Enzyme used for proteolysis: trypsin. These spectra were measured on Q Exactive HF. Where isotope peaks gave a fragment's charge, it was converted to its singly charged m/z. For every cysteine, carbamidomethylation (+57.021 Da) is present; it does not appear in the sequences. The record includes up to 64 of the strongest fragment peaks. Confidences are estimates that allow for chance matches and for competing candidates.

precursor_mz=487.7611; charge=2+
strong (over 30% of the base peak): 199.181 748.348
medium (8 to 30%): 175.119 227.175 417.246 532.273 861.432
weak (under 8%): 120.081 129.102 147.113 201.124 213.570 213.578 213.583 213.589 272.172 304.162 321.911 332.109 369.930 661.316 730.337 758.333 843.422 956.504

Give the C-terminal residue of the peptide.
Arginine, symbol R.

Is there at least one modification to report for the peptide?
No modifications to list.

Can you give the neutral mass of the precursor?
The value is 973.508 Da, the product of (m/z − 1.00728) and 2.

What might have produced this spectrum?
ILSEDIER
Reliability: 0.99
Could also be: none close

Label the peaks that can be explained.
175.119 y1
199.181 a2
201.124 int. LS
227.175 b2
304.162 y2
332.109 int. SED
417.246 y3
532.273 y4
661.316 y5
730.337 y6-H2O
748.348 y6
843.422 y7-H2O
861.432 y7

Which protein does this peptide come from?
Kinesin-like protein KIF15 (KIF15, Q9NS87), residues 1051 to 1058.

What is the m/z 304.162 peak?
The identity of the m/z 304.162 peak is y2: the last 2 residues (ER), charge 1+.

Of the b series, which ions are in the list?
b2.

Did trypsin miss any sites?
Zero.